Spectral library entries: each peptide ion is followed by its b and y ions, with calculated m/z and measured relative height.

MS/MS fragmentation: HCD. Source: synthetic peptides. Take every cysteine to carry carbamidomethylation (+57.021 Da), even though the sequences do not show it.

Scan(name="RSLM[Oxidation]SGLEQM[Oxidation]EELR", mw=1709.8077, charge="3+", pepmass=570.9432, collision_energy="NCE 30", mz_array=np.array([175.119, 252.634, 288.203, 296.150, 324.660, 347.165, 357.224, 381.202, 411.195, 417.246, 445.724, 504.260, 532.258, 546.288, 591.292, 648.313, 693.324, 761.397, 821.382, 890.440, 950.425, 1018.499]), intensity_array=np.array([461, 113, 233, 46, 183, 72, 110, 53, 73, 168, 97, 186, 56, 469, 121, 1000, 415, 625, 392, 235, 241, 98]), assignment=["y1", "b4^2+", "y2", "b5^2+", "b6^2+", "y5^2+", "b3", "b7^2+", "y6^2+", "y3", "b8^2+", "b4", "y8^2+", "y4", "b5", "b6", "y5", "b7", "y6", "b8", "y7", "b9"])

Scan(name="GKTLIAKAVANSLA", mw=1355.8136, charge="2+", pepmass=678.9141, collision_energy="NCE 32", mz_array=np.array([186.124, 203.139, 287.171, 290.171, 400.255, 513.340, 534.332, 577.848, 584.377, 634.390, 712.472, 773.452, 783.509, 844.489, 882.577, 953.614, 957.573, 1067.657, 1070.657, 1154.689, 1171.704]), intensity_array=np.array([1000, 317, 373, 57, 429, 398, 111, 323, 256, 64, 110, 137, 170, 327, 275, 225, 245, 126, 118, 327, 177]), assignment=["b2", "y2", "b3", "y3", "b4", "b5", "b11^2+", "b12^2+", "b6", "b13^2+", "b7", "y8", "b8", "y9", "b9", "b10", "y10", "b11", "y11", "b12", "y12"])

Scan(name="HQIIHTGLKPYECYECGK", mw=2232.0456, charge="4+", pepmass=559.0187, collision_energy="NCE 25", mz_array=np.array([147.113, 315.180, 365.703, 379.209, 408.654, 473.258, 492.293, 526.601, 581.261, 603.234, 629.352, 656.271, 656.650, 696.321, 699.336, 752.334, 802.858, 816.302, 870.930, 871.387, 1205.460]), intensity_array=np.array([46, 637, 119, 87, 62, 216, 218, 226, 210, 74, 80, 180, 104, 81, 344, 347, 1000, 267, 81, 127, 78]), assignment=["y1", "b5^2+", "b6^2+", "b3", "y6^2+", "b12^3+", "b4", "b13^3+", "y14^3+", "y9^2+", "b5", "y5", "y16^3+", "b17^3+", "y17^3+", "y12^2+", "y13^2+", "y6", "b14^2+", "y14^2+", "y9"])

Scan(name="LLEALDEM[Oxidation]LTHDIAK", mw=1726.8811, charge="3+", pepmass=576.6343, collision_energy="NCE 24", mz_array=np.array([147.113, 218.150, 227.175, 292.164, 331.234, 342.687, 356.218, 399.229, 427.255, 446.261, 472.747, 537.268, 540.339, 583.320, 594.782, 651.324, 684.367, 686.842, 699.334, 751.364, 784.409, 791.395, 797.452, 807.906, 931.444, 944.487, 1073.530, 1188.557, 1301.641, 1372.678, 1397.662]), intensity_array=np.array([24, 29, 302, 1, 19, 2, 40, 2, 21, 16, 8, 23, 5, 16, 81, 115, 23, 245, 2, 1000, 1, 1, 15, 193, 1, 9, 8, 12, 2, 1, 2]), assignment=["y1", "y2", "b2", "y5^2+", "y3", "y6^2+", "b3", "y7^2+", "b4", "y4", "y8^2+", "y9^2+", "b5", "y5", "y10^2+", "y11^2+", "y6", "y12^2+", "b12^2+", "y13^2+", "b7", "b14^2+", "y7", "y14^2+", "b8", "y8", "y9", "y10", "y11", "y12", "b12"])